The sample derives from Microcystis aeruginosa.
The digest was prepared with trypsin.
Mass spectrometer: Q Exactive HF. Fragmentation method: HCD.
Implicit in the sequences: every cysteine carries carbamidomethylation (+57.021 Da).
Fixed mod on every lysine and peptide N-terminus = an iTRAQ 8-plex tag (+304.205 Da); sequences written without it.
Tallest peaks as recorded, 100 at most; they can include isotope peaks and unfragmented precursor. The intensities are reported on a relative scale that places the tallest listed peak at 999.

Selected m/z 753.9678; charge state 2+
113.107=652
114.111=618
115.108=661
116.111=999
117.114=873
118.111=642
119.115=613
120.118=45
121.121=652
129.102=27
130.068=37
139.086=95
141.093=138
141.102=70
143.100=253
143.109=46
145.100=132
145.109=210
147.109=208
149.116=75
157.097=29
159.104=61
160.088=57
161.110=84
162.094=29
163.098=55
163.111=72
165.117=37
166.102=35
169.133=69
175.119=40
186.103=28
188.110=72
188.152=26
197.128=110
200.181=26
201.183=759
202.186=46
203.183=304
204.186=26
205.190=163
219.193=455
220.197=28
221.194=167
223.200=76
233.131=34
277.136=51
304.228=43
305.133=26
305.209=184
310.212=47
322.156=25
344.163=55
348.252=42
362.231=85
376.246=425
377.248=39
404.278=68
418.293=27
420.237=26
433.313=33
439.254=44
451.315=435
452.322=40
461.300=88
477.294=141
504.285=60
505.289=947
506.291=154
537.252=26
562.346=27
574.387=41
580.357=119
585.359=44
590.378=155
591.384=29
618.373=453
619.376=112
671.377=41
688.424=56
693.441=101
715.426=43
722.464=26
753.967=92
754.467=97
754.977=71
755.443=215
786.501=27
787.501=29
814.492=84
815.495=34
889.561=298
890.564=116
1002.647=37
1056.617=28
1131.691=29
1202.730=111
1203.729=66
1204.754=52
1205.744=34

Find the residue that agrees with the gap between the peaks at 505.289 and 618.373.
Difference 113.084, in line with leucine or isoleucine (L/I) (residue mass 113.084).

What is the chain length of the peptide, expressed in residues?
8 residues long.

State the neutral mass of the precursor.
A neutral mass of 1505.921 Da follows from (m/z − 1.00728) × 2.

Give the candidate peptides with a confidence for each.
AEIPVIEK
Probability correct: 0.99

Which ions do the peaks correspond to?
* 113.107 = tag reporter
* 114.111 = tag reporter
* 115.108 = tag reporter
* 116.111 = tag reporter
* 117.114 = tag reporter
* 118.111 = tag reporter
* 119.115 = tag reporter
* 120.118 = tag reporter
* 121.121 = tag reporter
* 305.209 = tag ion
* 310.212 = int(IPV)
* 348.252 = a1+
* 376.246 = b1+
* 377.248 = b1+ iso1
* 439.254 = int(EIPV)
* 451.315 = y1+
* 452.322 = y1+ iso1
* 477.294 = a2+
* 505.289 = b2+
* 506.291 = b2+ iso1
* 562.346 = y2-H2O+
* 580.357 = y2+
* 590.378 = a3+
* 591.384 = a3+ iso1
* 618.373 = b3+
* 619.376 = b3+ iso1
* 693.441 = y3+
* 715.426 = b4+
* 753.967 = prec++
* 754.467 = prec++ iso1
* 786.501 = a5+
* 814.492 = b5+
* 815.495 = b5+ iso1
* 889.561 = y5+
* 890.564 = y5+ iso1
* 1002.647 = y6+
* 1056.617 = b7+
* 1131.691 = y7+